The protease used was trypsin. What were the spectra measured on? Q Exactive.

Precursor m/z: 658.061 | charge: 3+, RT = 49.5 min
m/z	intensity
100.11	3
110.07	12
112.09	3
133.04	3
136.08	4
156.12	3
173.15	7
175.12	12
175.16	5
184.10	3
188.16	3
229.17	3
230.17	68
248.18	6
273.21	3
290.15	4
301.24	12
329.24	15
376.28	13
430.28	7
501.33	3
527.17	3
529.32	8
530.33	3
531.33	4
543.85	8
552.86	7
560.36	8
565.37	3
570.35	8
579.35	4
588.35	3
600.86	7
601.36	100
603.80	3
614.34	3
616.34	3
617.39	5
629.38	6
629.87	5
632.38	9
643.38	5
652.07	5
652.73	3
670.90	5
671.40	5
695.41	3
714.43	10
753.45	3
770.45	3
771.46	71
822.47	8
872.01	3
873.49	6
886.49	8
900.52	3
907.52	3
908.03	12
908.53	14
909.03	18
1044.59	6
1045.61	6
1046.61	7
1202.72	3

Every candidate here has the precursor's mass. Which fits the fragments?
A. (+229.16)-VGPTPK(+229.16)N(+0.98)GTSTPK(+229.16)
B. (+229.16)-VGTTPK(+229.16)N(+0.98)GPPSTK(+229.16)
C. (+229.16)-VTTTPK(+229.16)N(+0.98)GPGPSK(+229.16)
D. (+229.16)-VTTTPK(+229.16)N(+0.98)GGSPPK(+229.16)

The answer is C. Tally of matched b and y ions: 3 for A, 5 for B, 15 for C and 13 for D.

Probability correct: 99%
Explained peaks: {"376.28": "y1", "560.36": "y3", "617.39": "y4", "714.43": "y5", "771.46": "y6", "886.49": "y7", "670.90": "y9 2+", "822.47": "y12 2+", "329.24": "b1", "430.28": "b2", "531.33": "b3", "632.38": "b4", "543.85": "b6 2+", "601.36": "b7 2+", "629.87": "b8 2+", "753.45": "y6-H2O", "301.24": "a1", "570.35": "int PK(+229.16)N(+0.98)", "230.17": "whole tag", "671.40": "y9 2+ isotope"}